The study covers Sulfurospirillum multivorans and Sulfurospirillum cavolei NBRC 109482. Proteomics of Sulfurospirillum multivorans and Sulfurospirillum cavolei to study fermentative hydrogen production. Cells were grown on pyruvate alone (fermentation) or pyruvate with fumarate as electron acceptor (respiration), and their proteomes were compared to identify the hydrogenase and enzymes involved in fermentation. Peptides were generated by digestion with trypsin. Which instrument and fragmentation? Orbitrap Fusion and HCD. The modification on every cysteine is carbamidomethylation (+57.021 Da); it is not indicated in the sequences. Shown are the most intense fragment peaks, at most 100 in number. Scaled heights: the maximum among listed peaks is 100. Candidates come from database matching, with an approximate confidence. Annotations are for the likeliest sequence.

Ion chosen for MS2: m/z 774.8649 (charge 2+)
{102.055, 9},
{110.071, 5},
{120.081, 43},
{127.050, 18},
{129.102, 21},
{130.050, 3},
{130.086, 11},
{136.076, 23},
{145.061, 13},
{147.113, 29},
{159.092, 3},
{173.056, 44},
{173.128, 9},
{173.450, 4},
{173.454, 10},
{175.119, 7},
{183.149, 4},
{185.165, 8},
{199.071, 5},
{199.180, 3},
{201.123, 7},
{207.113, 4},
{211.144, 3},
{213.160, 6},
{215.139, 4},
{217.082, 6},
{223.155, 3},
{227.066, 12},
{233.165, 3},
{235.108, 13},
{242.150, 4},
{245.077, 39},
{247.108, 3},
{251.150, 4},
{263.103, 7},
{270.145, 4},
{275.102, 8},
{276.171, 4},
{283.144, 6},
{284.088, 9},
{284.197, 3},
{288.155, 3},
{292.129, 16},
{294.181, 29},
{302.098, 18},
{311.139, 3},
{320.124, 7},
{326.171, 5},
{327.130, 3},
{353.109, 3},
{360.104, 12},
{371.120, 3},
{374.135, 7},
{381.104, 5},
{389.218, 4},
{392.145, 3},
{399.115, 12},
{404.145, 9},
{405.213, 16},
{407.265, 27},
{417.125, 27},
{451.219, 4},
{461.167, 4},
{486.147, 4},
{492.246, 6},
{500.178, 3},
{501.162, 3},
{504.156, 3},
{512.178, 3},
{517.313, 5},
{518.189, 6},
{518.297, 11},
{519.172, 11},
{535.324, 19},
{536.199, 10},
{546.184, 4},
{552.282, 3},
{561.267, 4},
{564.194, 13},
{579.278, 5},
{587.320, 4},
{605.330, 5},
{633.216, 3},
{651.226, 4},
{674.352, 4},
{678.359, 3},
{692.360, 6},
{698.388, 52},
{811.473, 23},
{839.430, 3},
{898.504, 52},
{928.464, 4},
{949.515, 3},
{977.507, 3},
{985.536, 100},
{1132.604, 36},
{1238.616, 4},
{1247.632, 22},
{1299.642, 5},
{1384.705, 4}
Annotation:
ion	m/z
y1	147.113
y2	294.181
y3	407.265
y4	535.324
y5	698.388
y6	811.473
y7	898.504
y8	985.536
y9	1132.604
y10	1247.632
b2	173.056
b3	302.098
b4	417.125
b5	564.194
b6	651.226
y1-H2O	129.102
y1-NH3	130.086
y2-H2O	276.171
y4-H2O	517.313
y4-NH3	518.297
b3-H2O	284.088
b4-H2O	399.115
b5-H2O	546.184
b6-H2O	633.216
a2	145.061
a5	536.199
int SI-CO	173.128
int SI	201.123
int FS-CO	207.113
int DE-CO	217.082
int DE-H2O	227.066
int FS	235.108
int QL	242.150
int DE	245.077
int DF	263.103
int SSI-H2O	270.145
int SSI	288.155
int YQ	292.129
int DED	360.104
int EDF-H2O	374.135
int QLF	389.218
int EDF	392.145
int IYQ	405.213
int SSIY	451.219
int SIYQ	492.246
int YQLF	552.282
immonium E	102.055
immonium F	120.081
immonium Y	136.076
Best hit: GDEDFSSIYQLFK
Confidence: confident, 99%
Modified residues: none
Monoisotopic mass: 1547.7144 Da
Precursor mass error: +0.6 ppm
Source protein: Oxidoreductase (SMUL_0968, A0AA86DZ10)
Position in protein: 270-282
Species: Sulfurospirillum multivorans
Residues the ladder does not order: G1-D2